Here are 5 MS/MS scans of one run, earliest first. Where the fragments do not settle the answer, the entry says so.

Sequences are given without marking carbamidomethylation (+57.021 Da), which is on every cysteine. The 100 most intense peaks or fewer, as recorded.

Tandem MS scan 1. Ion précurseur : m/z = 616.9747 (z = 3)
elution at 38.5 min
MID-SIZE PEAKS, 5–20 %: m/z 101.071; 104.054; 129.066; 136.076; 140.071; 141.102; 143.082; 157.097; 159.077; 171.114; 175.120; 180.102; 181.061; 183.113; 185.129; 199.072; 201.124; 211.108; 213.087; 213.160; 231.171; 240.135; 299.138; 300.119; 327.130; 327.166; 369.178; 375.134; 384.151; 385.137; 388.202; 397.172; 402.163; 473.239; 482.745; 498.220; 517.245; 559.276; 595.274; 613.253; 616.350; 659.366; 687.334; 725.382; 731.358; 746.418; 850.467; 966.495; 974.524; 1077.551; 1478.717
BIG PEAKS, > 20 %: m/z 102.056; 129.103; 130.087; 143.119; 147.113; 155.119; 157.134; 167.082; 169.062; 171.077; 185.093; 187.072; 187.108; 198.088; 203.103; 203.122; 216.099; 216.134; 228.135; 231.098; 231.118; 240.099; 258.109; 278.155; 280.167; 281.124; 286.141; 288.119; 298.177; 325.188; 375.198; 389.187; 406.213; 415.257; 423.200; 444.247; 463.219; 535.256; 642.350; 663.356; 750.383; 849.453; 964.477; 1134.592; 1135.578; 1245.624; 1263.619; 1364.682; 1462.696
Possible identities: not identified

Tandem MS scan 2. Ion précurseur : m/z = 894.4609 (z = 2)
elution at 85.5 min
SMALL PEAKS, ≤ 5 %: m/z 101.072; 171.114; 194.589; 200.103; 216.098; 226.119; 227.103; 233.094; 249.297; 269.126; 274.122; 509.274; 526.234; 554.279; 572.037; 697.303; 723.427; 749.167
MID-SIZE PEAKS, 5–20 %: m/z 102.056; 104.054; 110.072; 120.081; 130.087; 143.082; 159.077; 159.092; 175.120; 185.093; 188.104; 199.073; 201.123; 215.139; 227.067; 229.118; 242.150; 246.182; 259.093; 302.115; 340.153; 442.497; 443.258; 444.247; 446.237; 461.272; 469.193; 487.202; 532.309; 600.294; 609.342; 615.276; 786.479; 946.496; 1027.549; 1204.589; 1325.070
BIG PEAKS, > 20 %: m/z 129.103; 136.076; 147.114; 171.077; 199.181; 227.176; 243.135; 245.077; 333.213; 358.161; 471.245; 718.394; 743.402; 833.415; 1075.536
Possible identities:
1. LLEDLEELDWAQSVK (0.75)
2. something unlisted (0.25)
Labelled peaks:
* 199.181 = a2
* 358.161 = int. LED
* 227.176 = b2
* 718.394 = y6
* 833.415 = y7
* 243.135 = int. LE
* 129.103 = y1-H2O
* 147.114 = y1
* 1075.536 = y9
* 245.077 = int. ED
* 333.213 = y3
* 471.245 = b4
* 532.309 = y5
* 201.123 = int. DL-CO
* 130.087 = y1-NH3
* 1204.589 = y10
* 159.092 = W immonium
* 461.272 = y4
* 229.118 = int. DL
* 444.247 = y4-NH3
* 215.139 = int. LE-CO
* 302.115 = int. DW
* 487.202 = int. EDLE
* 259.093 = int. EE
* 340.153 = int. LED-H2O
* 443.258 = y4-H2O
* 946.496 = y8
* 227.067 = int. ED-H2O
* 246.182 = y2
* 188.104 = int. QS-CO
* 102.056 = E immonium
* 200.103 = int. AQ
* 101.072 = Q immonium
* 216.098 = int. QS

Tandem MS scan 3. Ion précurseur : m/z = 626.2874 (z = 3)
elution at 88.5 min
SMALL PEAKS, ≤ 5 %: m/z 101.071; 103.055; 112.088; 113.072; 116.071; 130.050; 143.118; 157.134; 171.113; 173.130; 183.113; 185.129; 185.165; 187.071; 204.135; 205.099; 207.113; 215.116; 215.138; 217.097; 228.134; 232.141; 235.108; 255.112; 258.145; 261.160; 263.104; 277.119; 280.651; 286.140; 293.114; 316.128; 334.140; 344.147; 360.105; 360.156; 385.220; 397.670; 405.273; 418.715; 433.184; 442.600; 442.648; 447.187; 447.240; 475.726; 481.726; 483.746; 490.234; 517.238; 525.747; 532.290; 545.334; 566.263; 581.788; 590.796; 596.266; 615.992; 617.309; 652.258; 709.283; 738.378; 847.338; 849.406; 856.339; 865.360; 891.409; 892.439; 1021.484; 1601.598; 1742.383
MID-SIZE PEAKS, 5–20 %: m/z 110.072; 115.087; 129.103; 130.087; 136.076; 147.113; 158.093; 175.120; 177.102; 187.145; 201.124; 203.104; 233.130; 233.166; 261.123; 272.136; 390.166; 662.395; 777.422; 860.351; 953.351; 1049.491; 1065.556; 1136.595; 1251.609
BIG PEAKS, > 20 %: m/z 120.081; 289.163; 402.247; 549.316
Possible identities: unidentified

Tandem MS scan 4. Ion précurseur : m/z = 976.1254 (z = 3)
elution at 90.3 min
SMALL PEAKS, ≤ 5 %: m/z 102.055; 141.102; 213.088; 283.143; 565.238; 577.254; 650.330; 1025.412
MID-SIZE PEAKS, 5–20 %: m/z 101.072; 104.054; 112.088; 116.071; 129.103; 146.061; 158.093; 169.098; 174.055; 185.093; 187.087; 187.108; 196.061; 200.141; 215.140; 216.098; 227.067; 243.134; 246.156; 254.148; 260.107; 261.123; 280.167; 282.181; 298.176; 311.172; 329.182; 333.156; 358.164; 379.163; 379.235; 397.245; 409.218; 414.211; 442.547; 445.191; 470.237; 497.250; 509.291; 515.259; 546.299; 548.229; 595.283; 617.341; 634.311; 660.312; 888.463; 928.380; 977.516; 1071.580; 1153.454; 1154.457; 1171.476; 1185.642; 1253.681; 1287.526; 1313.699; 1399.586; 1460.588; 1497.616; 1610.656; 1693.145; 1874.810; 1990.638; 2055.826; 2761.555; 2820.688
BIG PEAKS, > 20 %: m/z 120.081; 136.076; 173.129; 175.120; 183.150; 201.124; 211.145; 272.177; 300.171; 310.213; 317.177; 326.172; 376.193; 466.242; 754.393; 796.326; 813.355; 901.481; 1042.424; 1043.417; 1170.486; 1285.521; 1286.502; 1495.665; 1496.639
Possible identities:
1. WINTYPIVSIEDPLDQNDW(diox)EGYAR (0.90)
Source protein: Enolase (eno, A0AA87NK67)
Labelled peaks:
* 466.242 = y4
* 1495.665 = y12
* 272.177 = a2
* 136.076 = Y immonium
* 326.172 = int. DPL
* 175.120 = y1
* 813.355 = y6
* 1285.521 = y10
* 1170.486 = y9
* 796.326 = y6-NH3
* 1042.424 = y8
* 300.171 = b2
* 310.213 = int. PIV
* 246.156 = y2
* 595.283 = y5
* 928.380 = y7
* 1153.454 = y9-NH3
* 660.312 = b5-H2O
* 515.259 = b4
* 158.093 = y1-NH3
* 397.245 = int. PIVS
* 497.250 = b4-H2O
* 414.211 = b3
* 409.218 = y3
* 888.463 = b7
* 358.164 = int. IED
* 445.191 = int. SIED
* 101.072 = Q immonium
* 1610.656 = y13
* 1154.457 = y9-NH3 13C
* 112.088 = R-NH3 immonium
* 379.163 = int. NTY
* 311.172 = int. INT-H2O
* 329.182 = int. INT
* 1025.412 = y8-NH3
* 102.055 = E immonium

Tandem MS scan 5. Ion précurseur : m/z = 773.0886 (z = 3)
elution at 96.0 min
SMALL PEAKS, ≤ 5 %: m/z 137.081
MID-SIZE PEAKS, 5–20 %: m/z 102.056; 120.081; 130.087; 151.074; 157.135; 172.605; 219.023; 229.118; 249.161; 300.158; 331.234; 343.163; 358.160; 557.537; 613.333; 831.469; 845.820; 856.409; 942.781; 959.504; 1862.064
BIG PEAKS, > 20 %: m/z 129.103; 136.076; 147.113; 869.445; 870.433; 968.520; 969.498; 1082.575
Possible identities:
1. ILRDN(deam)GAEVLYLEDLAAEAIK (0.85)
2. something unlisted (0.15)
Source protein: Arginine deiminase (arcA, A0AA87TEY8)
Labelled peaks:
* 136.076 = Y immonium
* 969.498 = b9
* 870.433 = b8
* 1082.575 = b10
* 147.113 = y1
* 129.103 = y1-H2O
* 343.163 = int. AAEA
* 959.504 = y9
* 358.160 = int. LED
* 331.234 = y3
* 613.333 = b5
* 102.056 = E immonium
* 229.118 = int. EV
* 130.087 = y1-NH3
* 137.081 = Y immonium 13C

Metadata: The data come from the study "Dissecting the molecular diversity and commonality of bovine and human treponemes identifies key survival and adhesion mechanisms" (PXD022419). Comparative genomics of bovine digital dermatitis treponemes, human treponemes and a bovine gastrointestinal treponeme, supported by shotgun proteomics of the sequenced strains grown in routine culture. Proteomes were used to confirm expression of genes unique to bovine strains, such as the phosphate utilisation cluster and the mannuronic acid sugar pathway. The sample: organism: Treponema sp. T19; material: cell pellet. Digested with trypsin. MS instrument: Q Exactive.